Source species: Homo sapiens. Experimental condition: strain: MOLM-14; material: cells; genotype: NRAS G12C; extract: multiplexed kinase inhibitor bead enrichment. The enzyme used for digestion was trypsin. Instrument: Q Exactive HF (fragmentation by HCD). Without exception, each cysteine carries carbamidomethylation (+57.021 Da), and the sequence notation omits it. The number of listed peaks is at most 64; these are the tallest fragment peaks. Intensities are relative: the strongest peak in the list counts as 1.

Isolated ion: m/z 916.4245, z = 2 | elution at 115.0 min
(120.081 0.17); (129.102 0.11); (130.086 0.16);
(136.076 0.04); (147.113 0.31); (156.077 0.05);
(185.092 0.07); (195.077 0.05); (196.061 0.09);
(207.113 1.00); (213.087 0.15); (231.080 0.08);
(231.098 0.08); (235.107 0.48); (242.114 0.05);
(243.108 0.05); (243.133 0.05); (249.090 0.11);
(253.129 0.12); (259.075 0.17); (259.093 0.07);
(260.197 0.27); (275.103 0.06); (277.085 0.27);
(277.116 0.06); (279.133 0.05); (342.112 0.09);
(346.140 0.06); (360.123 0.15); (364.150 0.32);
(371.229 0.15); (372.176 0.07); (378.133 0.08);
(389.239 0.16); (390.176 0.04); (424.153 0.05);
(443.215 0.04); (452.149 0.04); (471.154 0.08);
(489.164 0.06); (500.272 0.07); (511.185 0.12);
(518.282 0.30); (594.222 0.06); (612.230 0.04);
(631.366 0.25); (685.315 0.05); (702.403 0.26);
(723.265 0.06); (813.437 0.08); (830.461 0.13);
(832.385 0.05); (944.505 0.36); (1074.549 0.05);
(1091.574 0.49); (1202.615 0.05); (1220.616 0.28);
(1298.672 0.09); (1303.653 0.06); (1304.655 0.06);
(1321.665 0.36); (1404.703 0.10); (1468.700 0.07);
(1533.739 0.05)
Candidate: SFEM[+15.9949]TEFNQALEEIK (confidence 99%)
PTMs: oxidation on M4
Molecular formula: C80H122N18O29S
Error: -0.1 ppm
Explained intensity: 89%
Cleavages seen: 13 of 14
Protein's organism: Homo sapiens
Peak labels:
| m/z | ion |
|---|---|
| 120.081 | F immonium |
| 129.102 | y1-H2O+ |
| 130.086 | y1-NH3+ |
| 147.113 | y1+ |
| 207.113 | a2+ |
| 213.087 | int(TE-H2O) |
| 231.080 | int(M[+15.9949]T-H2O) |
| 231.098 | int(TE) |
| 235.107 | b2+ |
| 243.108 | int(NQ) |
| 243.133 | int(LE) |
| 249.090 | int(M[+15.9949]T) |
| 259.075 | int(EM[+15.9949]-H2O) |
| 259.093 | int(EE) |
| 260.197 | y2+ |
| 277.085 | int(EM[+15.9949]) |
| 277.116 | int(FE) |
| 346.140 | b3-H2O+ |
| 360.123 | int(EM[+15.9949]T-H2O) |
| 364.150 | b3+ |
| 371.229 | y3-H2O+ |
| 372.176 | int(LEE) |
| 378.133 | int(EM[+15.9949]T) |
| 389.239 | y3+ |
| 390.176 | int(FNQ) |
| 424.153 | int(FEM[+15.9949]) |
| 443.215 | int(ALEE) |
| 500.272 | y4-H2O+ |
| 511.185 | b4+ |
| 518.282 | y4+ |
| 594.222 | b5-H2O+ |
| 612.230 | b5+ |
| 631.366 | y5+ |
| 702.403 | y6+ |
| 723.265 | b6-H2O+ |
| 813.437 | y7-NH3+ |
| 830.461 | y7+ |
| 944.505 | y8+ |
| 1074.549 | y9-NH3+ |
| 1091.574 | y9+ |
| 1202.615 | y10-H2O+ |
| 1220.616 | y10+ |
| 1303.653 | y11-H2O+ |
| 1304.655 | y11-H2O+ iso1 |
| 1321.665 | y11+ |
| 1404.703 | y12-CH4SO+ |
| 1468.700 | y12+ |
| 1533.739 | y13-CH4SO+ |